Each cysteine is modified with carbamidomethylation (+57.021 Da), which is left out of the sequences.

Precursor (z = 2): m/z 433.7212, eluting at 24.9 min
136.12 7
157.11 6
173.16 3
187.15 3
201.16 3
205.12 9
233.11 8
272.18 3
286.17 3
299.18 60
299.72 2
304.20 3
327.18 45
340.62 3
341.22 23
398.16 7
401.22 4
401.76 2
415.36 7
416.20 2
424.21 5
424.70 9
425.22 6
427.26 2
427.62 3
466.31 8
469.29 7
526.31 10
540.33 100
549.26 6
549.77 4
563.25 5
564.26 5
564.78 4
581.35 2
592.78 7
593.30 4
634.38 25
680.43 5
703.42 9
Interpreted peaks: [(341.22, "y3 +PPK"), (469.29, "y4 +Q"), (540.33, "y5 +A"), (703.42, "y6 +Y"), (327.18, "b2 +YY"), (398.16, "b3 +A"), (526.31, "b4 +Q"), (299.18, "a2"), (424.70, "parent-H2O 2+")]
Ranked matches:
#1 YYAQPPK (very likely)
Mods: none; Formula: C42H59N9O11; Mass error: -6.4 ppm; Share of listed intensity explained: 63%; Organism: Prymnesium parvum; Order not fixed by the main ion series: P5-K7

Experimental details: Biological source: Prymnesium parvum. Conditions of this sample: strain: 12B1; material: lyophilized cell pellet; extract: tryptic peptides (urea/SDS lysate). Protease: trypsin. The fragmentation method was CID, and the measurements were made on Orbitrap Fusion. Fragment m/z values are accurate only to about 0.5.